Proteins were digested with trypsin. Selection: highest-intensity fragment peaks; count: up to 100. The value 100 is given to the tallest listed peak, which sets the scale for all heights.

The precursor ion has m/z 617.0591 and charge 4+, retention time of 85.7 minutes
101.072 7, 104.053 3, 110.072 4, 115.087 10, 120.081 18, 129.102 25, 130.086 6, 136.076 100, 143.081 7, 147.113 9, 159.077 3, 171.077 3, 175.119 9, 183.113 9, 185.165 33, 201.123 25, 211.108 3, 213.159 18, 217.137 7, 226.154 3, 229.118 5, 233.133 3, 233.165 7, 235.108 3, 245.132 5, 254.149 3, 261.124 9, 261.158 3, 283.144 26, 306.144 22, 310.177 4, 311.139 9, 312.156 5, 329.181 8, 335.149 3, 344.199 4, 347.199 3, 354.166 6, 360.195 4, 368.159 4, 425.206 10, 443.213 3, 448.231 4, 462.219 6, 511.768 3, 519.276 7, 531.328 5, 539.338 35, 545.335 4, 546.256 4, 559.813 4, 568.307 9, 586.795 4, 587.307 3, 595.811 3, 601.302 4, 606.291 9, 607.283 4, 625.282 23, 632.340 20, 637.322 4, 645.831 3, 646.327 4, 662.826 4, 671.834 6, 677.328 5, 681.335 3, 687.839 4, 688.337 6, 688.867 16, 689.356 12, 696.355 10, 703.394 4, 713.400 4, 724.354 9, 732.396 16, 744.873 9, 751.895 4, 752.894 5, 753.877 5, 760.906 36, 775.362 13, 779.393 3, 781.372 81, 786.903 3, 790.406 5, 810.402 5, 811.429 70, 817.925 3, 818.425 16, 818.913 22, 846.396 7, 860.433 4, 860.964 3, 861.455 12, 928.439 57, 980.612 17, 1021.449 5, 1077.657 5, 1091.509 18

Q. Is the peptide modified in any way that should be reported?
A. Yes, it has oxidation on M5.

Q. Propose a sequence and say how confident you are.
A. ESLIM[+15.9949]HHVLNTSQLASSYQYK - 0.99

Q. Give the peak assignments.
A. 101.072 [immonium Q], 104.053 [immonium M], 110.072 [immonium H], 129.102 [y1-H2O], 130.086 [y1-NH3], 136.076 [immonium Y], 147.113 [y1], 211.108 [y3-NH3 2+], 310.177 [y2], 312.156 [b3-H2O], 586.795 [b10-H2O 2+], 595.811 [b10 2+], 601.302 [y4], 637.322 [b11-H2O 2+], 646.327 [b11 2+], 681.335 [b12-NH3 2+], 688.337 [y5], 744.873 [b13-H2O 2+], 753.877 [b13 2+], 775.362 [y6], 779.393 [y20 3+], 810.402 [b14 2+], 846.396 [y7]

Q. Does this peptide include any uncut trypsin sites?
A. No.

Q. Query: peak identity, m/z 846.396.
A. What appears at m/z 846.396 is y7, namely the last 7 residues (ASSYQYK), charge 1+.